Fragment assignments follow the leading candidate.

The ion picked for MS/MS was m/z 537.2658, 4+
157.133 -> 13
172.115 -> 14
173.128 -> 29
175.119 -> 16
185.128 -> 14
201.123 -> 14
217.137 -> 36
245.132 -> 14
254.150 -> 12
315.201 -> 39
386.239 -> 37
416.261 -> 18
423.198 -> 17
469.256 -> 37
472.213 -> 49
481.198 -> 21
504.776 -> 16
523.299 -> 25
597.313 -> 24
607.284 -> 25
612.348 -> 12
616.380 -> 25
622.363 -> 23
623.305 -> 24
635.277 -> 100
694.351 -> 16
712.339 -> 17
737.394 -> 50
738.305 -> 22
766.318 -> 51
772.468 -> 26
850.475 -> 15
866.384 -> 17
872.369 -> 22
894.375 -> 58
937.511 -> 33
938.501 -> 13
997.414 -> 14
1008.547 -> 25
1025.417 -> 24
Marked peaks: 315.201: y3 | 386.239: y4 | 523.299: y5 | 622.363: y6 | 737.394: y7 | 850.475: y8 | 937.511: y9 | 469.256: y9 2+ | 1008.547: y10 | 504.776: y10 2+ | 472.213: b4 | 635.277: b5 | 766.318: b6 | 894.375: b7 | 1025.417: b8 | 201.123: y2-NH3 | 607.284: a5 | 866.384: a7 | 997.414: a8 | 157.133: internal LA-CO | 185.128: internal LA | 217.137: internal ML-CO | 245.132: internal ML | 423.198: internal DVHA
Top hit: ARDEYMQMLASIDVHAPAK (0.99)
PTMs: none
Molecular formula: C92H148N26O29S2
Theoretical neutral mass: 2145.0347 Da
Backbone bonds with an ion: 13 of 18

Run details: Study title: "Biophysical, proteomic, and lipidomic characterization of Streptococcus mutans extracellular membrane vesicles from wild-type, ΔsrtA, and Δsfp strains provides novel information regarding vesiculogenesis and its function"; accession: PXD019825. Species: Streptococcus mutans serotype C. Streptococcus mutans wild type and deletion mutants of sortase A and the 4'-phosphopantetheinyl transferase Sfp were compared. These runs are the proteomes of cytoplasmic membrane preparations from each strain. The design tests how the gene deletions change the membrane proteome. Conditions of this sample: material: cytoplasmic membrane; medium: Terleckyj defined medium; genotype: wild type. The peptides result from digestion with trypsin. Run on Q Exactive HF.